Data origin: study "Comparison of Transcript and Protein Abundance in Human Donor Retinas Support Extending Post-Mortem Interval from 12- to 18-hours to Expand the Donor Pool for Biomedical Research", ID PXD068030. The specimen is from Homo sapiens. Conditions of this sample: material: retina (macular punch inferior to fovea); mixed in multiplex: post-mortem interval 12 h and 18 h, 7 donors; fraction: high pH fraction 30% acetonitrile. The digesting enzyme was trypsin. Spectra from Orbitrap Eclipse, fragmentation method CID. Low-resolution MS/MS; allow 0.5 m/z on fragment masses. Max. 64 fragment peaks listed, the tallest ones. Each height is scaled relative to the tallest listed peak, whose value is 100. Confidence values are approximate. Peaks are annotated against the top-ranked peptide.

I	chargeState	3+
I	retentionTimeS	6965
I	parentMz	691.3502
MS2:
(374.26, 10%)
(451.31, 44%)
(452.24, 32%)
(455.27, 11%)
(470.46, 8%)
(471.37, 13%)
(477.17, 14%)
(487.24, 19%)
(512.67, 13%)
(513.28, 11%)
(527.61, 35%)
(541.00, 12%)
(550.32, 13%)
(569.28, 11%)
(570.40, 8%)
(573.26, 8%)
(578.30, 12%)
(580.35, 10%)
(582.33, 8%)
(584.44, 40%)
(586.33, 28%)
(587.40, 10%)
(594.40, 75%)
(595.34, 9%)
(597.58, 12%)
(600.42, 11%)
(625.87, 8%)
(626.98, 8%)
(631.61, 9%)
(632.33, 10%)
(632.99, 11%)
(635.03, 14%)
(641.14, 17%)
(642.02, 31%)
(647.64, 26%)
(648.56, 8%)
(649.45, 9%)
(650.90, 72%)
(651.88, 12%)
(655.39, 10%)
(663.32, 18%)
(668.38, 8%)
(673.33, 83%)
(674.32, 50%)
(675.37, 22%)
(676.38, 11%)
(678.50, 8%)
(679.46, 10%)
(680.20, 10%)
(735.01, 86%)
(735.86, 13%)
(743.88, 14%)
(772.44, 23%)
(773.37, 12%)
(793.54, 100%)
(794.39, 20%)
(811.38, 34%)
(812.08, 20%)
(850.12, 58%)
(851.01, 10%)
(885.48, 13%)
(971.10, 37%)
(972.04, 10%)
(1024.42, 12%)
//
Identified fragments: {"y3": 374.26, "y4": 487.24, "y5-NH3": 569.28, "y5": 586.33, "y5 isotope": 587.40, "b7^2+": 594.40, "b8-H2O^2+": 642.02, "b8^2+": 650.90, "y6-NH3": 668.38, "b10-H2O^2+": 735.01, "b10^2+": 743.88, "y7": 772.44, "y7 isotope": 773.37, "b11^2+": 793.54, "b12^2+": 850.12, "y8": 885.48, "b14^2+": 971.10, "b6": 1024.42}
First choice: (tmtpro)-M(ox)PC(cam)AEDYLSVVLNQL
ID confidence: high
Elemental formula: C84[13C]7H147N19[15N]2O29S2; Theoretical neutral mass: 2071.0291 Da; Precursor error: -0.1 ppm; Backbone bonds with an ion: 7 of 14; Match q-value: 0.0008; From protein: Albumin (ALB, P02768); Location: 470-484; Species: Homo sapiens; Peptide ends: one end was not made by the enzyme; Order taken from the database: M1-D6, S9-V10, N13-Q14